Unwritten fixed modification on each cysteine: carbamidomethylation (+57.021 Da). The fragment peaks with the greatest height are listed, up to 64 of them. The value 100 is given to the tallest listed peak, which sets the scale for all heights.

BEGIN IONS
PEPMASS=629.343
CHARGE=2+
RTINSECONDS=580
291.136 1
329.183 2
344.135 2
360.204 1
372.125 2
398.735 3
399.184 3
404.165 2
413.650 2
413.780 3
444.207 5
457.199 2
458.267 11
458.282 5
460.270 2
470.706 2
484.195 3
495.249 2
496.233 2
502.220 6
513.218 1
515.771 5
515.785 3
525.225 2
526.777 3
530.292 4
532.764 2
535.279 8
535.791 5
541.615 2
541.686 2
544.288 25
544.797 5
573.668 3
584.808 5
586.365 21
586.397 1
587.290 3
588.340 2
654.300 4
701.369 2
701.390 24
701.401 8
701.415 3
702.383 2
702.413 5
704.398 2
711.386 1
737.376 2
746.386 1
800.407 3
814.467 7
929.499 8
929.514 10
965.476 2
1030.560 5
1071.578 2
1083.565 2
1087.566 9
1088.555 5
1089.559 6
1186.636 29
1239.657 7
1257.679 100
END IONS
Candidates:
- AVGTDIDKPSVR (high, 99%)
PTMs: none | Matched intensity: 67% | Cleavages seen: 9 of 11 | Protein match: Ribosomal protein L11 methyltransferase (prmA, Q9A838) | Residues: 175-186 | Taxon: Caulobacter vibrioides | Neutral mass: 1256.671 Da | Order not shown by the fragments: P9-V11
Fragment ions: 329.183 b4; 398.735 y7-H2O^2+; 444.207 b5; 458.267 y4; 515.785 y9^2+; 535.279 y10-H2O^2+; 544.288 y10^2+; 584.808 y11-H2O^2+; 586.365 y5; 654.300 b7-H2O; 701.390 y6; 800.407 b8; 814.467 y7; 929.499 y8; 1030.560 y9; 1083.565 b11; 1087.566 y10; 1186.636 y11; 1257.679 precursor

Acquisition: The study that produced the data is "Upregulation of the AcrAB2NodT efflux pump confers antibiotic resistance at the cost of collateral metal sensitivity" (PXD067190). Sample: Caulobacter vibrioides. The study asks what physiological cost comes from constitutive upregulation of the AcrAB2NodT efflux pump in a Caulobacter vibrioides tipR deletion mutant, which is sensitive to copper and other transition metals. Whole-cell proteomes of exponential-phase cultures, treated with copper for one hour, were analysed by LC-MS/MS. Experimental condition: material: whole cells (total protein fraction). Peptides were produced with trypsin as the protease. Spectra were acquired on timsTOF Pro.